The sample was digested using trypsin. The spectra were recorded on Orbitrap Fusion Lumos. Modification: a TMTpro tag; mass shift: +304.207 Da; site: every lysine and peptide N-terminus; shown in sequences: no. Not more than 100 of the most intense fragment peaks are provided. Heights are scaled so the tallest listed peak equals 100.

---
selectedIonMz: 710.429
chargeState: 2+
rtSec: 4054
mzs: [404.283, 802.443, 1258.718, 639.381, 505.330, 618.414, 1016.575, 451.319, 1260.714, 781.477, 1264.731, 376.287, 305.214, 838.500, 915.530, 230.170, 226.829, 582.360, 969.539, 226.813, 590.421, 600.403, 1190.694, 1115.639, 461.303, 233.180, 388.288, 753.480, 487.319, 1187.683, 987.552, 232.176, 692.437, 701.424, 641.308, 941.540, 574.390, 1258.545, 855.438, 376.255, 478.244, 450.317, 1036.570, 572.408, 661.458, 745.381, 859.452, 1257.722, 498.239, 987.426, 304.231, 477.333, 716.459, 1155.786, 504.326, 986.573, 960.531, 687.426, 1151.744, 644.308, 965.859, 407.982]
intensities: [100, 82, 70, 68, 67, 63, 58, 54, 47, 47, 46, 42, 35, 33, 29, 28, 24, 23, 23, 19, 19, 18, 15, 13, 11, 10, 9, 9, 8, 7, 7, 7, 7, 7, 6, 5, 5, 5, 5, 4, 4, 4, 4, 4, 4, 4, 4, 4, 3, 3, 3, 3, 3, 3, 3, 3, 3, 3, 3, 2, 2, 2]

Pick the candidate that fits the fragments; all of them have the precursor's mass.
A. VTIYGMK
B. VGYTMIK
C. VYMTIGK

A fits best. b and y ions matched to peaks: 12 for A, 5 for B and 4 for C.

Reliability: 0.99
Peak assignments: 305.21: whole tag; 376.29: a1; 404.28: b1; 451.32: y1; 477.33: a2; 487.32: b2-H2O; 505.33: b2; 582.36: y2; 590.42: a3; 600.40: b3-H2O; 618.41: b3; 639.38: y3; 701.42: parent-H2O²⁺; 753.48: a4; 781.48: b4; 802.44: y4; 838.50: b5; 915.53: y5; 941.54: a6; 969.54: b6; 1016.58: y6